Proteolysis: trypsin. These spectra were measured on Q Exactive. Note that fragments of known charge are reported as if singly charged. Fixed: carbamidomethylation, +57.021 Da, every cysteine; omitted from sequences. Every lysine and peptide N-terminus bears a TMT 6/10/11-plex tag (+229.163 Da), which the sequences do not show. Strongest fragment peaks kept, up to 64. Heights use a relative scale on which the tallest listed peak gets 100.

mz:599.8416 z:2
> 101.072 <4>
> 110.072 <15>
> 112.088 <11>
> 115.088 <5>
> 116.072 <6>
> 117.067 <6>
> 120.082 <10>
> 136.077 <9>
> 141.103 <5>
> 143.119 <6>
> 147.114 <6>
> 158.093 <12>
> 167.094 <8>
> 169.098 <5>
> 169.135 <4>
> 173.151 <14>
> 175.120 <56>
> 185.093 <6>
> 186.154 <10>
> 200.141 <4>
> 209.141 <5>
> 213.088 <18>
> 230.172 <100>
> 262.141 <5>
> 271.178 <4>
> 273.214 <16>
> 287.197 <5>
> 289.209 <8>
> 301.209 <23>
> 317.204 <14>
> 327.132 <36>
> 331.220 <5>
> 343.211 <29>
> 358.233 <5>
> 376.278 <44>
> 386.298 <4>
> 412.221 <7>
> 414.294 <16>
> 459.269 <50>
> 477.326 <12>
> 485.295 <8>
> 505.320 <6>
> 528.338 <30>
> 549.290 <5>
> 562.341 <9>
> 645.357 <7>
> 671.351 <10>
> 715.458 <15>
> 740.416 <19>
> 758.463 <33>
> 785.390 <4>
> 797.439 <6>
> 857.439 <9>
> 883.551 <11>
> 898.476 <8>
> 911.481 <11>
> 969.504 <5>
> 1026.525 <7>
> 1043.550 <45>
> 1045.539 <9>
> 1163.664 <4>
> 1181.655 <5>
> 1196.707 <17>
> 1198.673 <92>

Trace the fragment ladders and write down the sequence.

The neutral mass calculated from the precursor m/z 599.8416 and charge 2+ is 1197.669 Da.

The y-ion series, read from the C-terminus, with a start of 19.018 (water plus a proton):
y1 175.120: +156.102 = R
y(n) 459.269: +284.149 = possibly Q + R
y(n) 671.351: +212.082 = possibly D + P
y(n) 785.390: +114.039 = N
y(n) 898.476: +113.086 = L/I
The whole peptide (MH+) lies 300.20 above the last y ion, matching A with the terminal +229.16

b ions read from the N-terminal end; the starting point is a proton (1.007):
b1 301.209: +300.202 = A with the terminal +229.16
b2 414.294: +113.085 = L/I
b3 528.338: +114.044 = N
b5 740.416: +212.078 = possibly D + P
b6 797.439: +57.023 = G
b7 911.481: +114.042 = N
End of the b ladder to MH+ - H2O: 269.18 = possibly L/I + R

b 911.481 plus y 175.120 differs from the neutral mass plus two protons by 113.08 = L/I

What the steps support is ALN<gap 212.078>GNLR; they leave the rest open. L is written for L/I.

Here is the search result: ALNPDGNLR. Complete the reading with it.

212.078 Da is PD, whose residues add up to 212.080.
Peptide mass: 1197.667 Da (calculated).

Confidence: 99%
Identified fragments:
| m/z | ion |
|---|---|
| 175.120 | y1 +R |
| 459.269 | y4 +GNL |
| 671.351 | y6 +PD |
| 785.390 | y7 +N |
| 898.476 | y8 +L |
| 301.209 | b1 +A |
| 414.294 | b2 +L |
| 528.338 | b3 +N |
| 740.416 | b5 +PD |
| 797.439 | b6 +G |
| 911.481 | b7 +N |
| 158.093 | y1-NH3 |
| 271.178 | y2-NH3 |
| 273.214 | a1 |
| 386.298 | a2 |
| 1198.673 | prec |
| 327.132 | int NPD |
| 112.088 | Imm-R-NH3 |
| 230.172 | intact tag |